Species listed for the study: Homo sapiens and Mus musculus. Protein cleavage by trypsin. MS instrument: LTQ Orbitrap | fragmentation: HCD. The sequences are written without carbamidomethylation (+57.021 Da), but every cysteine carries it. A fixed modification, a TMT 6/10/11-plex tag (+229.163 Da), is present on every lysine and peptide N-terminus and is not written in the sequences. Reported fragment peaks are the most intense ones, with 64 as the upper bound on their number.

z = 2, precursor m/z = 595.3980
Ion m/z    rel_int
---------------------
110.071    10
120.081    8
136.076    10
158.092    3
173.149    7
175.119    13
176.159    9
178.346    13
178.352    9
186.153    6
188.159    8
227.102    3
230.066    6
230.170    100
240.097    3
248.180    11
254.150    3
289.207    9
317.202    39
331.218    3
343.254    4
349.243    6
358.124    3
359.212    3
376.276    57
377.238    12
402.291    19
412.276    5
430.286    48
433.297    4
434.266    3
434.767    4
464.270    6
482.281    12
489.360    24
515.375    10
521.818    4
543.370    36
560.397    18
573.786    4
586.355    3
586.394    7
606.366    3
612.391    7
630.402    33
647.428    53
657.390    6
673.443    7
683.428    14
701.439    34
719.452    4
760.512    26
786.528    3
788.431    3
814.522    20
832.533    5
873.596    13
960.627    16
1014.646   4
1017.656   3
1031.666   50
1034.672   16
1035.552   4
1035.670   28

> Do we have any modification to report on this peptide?
No modification to report.

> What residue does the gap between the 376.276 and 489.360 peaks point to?
That is a gap of 113.084, so it matches leucine or isoleucine (L/I) (residue mass 113.084).

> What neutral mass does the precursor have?
1188.781 Da. Working: subtract the proton mass 1.00728 from the m/z, then multiply by 2.

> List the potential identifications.
SLISAIK (90%) / SLISALK (10%)

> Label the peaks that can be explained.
[(376.276, "y1"), (489.360, "y2"), (560.397, "y3"), (647.428, "y4"), (760.512, "y5"), (873.596, "y6"), (317.202, "b1"), (430.286, "b2"), (543.370, "b3"), (630.402, "b4"), (701.439, "b5"), (814.522, "b6"), (412.276, "b2-H2O"), (612.391, "b4-H2O"), (683.428, "b5-H2O"), (289.207, "a1"), (402.291, "a2"), (515.375, "a3"), (673.443, "a5"), (786.528, "a6"), (586.394, "parent-H2O^2+"), (230.170, "intact tag")]

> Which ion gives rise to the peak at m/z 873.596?
For m/z 873.596, the assignment is y6: the last 6 residues (LISAIK), charge 1+.

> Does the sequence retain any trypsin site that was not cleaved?
No missed cleavages.

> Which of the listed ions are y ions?
y1, y2, y3, y4, y5 and y6.

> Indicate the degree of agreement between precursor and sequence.
Error in ppm: -2.8 (calculated m/z 595.3997).